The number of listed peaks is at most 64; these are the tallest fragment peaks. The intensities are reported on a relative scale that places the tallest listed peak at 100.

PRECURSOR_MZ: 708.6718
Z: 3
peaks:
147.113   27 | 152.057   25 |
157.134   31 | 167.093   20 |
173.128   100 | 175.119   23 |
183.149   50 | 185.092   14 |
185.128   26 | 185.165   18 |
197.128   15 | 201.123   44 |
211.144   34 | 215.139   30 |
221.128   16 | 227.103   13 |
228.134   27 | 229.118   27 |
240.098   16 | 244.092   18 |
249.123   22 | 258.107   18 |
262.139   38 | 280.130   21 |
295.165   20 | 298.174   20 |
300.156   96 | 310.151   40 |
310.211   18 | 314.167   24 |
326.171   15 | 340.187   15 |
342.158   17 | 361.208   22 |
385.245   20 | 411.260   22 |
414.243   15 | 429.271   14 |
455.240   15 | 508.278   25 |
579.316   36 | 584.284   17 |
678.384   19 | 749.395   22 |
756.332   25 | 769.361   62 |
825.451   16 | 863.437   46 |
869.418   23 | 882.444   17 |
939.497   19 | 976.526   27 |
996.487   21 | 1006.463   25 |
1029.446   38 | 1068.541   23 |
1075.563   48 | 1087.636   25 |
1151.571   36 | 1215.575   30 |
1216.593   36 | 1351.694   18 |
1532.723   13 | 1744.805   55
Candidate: [Carbamidomethyl]-HFIEQGINVC[Carbamidomethyl]LC[Carbamidomethyl]QSYAK
Match probability: 55%
Lower-ranked matches: H[Carbamidomethyl]FIEQGINVC[Carbamidomethyl]LC[Carbamidomethyl]QSYAK (15%)
Marked peaks for the first candidate:
ion	m/z
y1	147.113
a1	167.093
y2-NH3	201.123
b2	342.158
b3	455.240
b4	584.284
y6	756.332
b6	769.361
y7	869.418
b7	882.444
b8	996.487
y8	1029.446

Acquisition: The sample originates from Mus musculus. Digestion of the proteins employed trypsin. These spectra were measured on timsTOF. Where isotope peaks gave a fragment's charge, it was converted to its singly charged m/z.